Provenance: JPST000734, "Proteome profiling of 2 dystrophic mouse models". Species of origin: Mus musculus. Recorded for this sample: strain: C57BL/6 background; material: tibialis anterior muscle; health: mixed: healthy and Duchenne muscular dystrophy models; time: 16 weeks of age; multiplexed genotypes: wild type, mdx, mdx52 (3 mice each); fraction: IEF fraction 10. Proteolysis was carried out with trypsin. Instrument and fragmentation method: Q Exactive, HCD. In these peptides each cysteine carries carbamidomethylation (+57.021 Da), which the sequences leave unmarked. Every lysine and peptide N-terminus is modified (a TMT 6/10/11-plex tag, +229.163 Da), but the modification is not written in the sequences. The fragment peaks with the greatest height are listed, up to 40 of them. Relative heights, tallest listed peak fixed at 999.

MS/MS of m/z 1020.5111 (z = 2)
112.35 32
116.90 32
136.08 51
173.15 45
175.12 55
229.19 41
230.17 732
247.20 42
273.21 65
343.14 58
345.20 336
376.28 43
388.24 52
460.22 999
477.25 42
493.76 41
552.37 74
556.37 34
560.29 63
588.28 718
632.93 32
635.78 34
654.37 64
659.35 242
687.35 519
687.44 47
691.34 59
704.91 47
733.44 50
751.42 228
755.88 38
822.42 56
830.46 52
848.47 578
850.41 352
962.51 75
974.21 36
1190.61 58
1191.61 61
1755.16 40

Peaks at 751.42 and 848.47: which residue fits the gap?
A difference of 97.05 is observed; it matches proline (P), residue mass 97.05.

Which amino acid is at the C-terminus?
D, aspartate.

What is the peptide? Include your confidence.
DDQVYPMNPPKYD [confident]

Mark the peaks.
136.08: imm Y; 230.17: intact tag; 343.14: PMN internal; 345.20: b1; 460.22: b2; 552.37: PPK internal; 560.29: a3; 588.28: b3; 654.37: y3; 659.35: a4; 687.35: b4; 751.42: y4; 822.42: a5; 830.46: y5-H2O; 848.47: y5; 850.41: b5; 962.51: y6; 1190.61: y8; 1191.61: y8 iso1

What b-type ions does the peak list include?
b1, b2, b3, b4 and b5.

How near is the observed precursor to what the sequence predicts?
The calculated m/z comes out at 1020.5111, for an error of 0.0 ppm.

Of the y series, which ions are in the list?
y3, y4, y5, y6 and y8.